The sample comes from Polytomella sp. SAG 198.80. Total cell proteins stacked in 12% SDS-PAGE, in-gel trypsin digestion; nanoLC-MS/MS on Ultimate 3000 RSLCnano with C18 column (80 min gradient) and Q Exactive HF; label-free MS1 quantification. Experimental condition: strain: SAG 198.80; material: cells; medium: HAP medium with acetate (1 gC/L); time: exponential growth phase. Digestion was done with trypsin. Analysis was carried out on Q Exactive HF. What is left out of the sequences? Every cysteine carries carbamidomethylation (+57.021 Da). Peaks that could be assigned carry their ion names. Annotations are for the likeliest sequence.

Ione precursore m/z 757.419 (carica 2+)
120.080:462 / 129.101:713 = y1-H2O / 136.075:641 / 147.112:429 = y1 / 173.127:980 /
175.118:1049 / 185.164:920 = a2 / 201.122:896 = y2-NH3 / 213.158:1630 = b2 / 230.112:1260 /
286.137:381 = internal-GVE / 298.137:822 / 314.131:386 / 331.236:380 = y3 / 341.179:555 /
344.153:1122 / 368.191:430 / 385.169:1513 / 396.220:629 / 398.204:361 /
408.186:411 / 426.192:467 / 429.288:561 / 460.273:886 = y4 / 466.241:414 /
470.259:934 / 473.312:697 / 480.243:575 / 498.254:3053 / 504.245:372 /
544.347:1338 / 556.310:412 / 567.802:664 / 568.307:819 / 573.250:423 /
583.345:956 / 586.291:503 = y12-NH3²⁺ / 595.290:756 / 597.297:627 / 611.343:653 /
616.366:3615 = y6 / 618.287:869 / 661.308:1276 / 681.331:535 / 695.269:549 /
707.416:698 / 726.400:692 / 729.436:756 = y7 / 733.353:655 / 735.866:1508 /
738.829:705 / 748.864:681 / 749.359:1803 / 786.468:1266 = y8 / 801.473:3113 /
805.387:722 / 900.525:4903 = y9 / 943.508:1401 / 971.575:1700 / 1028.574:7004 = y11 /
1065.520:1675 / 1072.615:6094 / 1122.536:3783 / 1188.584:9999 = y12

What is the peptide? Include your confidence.
VLICGANGLGVEIAK [firm]

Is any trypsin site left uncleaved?
No, none.

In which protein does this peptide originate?
Ubiquitin-like 1-activating enzyme E1A (PPAR00522_LOCUS17357, A0A7S0VEH5, Polytomella parva), residues 57 to 71.